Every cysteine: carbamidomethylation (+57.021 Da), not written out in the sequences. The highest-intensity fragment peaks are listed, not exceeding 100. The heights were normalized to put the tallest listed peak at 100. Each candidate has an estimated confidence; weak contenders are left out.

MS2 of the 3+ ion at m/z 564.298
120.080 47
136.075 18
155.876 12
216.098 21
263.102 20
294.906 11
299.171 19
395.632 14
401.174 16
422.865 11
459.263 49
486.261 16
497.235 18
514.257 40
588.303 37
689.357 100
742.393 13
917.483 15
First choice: SQANIIFDITEGNLR [0.99]
Modifications: none
Molecular formula: C73H119N21O25
Calculated monoisotopic mass: 1689.8686 Da
Intensity explained: 80%
Cleavages seen: 6 of 14
Source protein: Fibulin-1 (FBLN1, P23142)
Neutral mass: 1689.872 Da
Cleavage: one end was not made by the enzyme
Order not fixed by the main ion series: S1-Q2, A3-N4, I6-I9, G12-R15
Explained peaks: 459.263 y4 | 588.303 y5 +E | 689.357 y6 +T | 216.098 b2 +SQ | 401.174 b4 +AN | 514.257 b5 +I | 497.235 b5-NH3 | 486.261 a5 | 263.102 internal FD | 299.171 internal ANI | 120.080 imm(F)

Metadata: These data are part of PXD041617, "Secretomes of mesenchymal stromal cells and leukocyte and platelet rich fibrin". The material is from Homo sapiens. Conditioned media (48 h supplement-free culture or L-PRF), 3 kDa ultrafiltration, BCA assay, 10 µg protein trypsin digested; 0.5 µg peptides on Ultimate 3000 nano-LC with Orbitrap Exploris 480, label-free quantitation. Sample conditions: material: L-PRF conditioned medium; extract: conditioned medium, 3 kDa ultrafiltration. Enzyme: trypsin. Fragmentation used: HCD.